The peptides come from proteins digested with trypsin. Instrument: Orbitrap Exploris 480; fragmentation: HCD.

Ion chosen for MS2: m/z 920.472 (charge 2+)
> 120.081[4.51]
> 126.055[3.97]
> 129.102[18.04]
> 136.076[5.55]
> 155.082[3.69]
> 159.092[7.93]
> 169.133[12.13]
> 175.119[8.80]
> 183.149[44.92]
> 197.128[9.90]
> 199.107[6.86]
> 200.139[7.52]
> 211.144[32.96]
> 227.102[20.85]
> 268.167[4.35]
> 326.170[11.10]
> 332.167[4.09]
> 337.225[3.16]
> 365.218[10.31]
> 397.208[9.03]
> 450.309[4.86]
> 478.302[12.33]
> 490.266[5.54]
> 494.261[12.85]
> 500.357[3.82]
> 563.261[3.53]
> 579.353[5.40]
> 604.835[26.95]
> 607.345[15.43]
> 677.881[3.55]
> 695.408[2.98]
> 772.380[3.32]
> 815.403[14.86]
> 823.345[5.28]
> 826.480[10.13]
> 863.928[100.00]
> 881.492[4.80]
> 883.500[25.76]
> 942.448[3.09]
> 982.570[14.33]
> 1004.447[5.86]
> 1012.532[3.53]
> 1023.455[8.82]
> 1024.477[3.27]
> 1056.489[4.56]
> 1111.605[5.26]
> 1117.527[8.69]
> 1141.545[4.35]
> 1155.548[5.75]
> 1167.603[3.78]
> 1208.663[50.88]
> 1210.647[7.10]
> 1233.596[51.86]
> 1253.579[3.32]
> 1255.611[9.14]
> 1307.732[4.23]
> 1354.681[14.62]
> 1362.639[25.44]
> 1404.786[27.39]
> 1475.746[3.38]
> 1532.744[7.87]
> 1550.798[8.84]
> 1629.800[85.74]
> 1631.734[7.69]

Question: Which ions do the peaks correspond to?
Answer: y(1) at 175.119; y(4) at 563.261; y(6) at 823.345; y(8) at 1023.455; y(10) at 1233.596; y(11) at 1362.639; y(13) at 1532.744; y(14) at 1629.800; y(14)^2+ at 815.403; y(15)^2+ at 863.928; b(2) at 211.144; b(4) at 365.218; b(5) at 478.302; b(6) at 607.345; a(2) at 183.149; a(4) at 337.225; a(5) at 450.309; a(6) at 579.353; int(PG) at 155.082; int(EP-28) at 199.107; int(EP) at 227.102; int(PGI) at 268.167; int(SIM) at 332.167; int(PGIE) at 397.208; int(PPGIE) at 494.261

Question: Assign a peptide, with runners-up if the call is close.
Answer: LPPGIEPISIMEEMQR - very high
Apparently also in the isolation window: AKPEVGLWMENVPVPEVGPNDVLIR [z=3] - b(2) at 200.139; y(4) at 500.357; b(7) at 695.408; y(7) at 826.480; b(8) at 881.492; y(8) at 883.500; y(9) at 982.570; b(9) at 1012.532; y(10) at 1111.605; y(11) at 1208.663; b(11) at 1255.611; y(12) at 1307.732; b(12) at 1354.681; y(13) at 1404.786; b(14) at 1550.798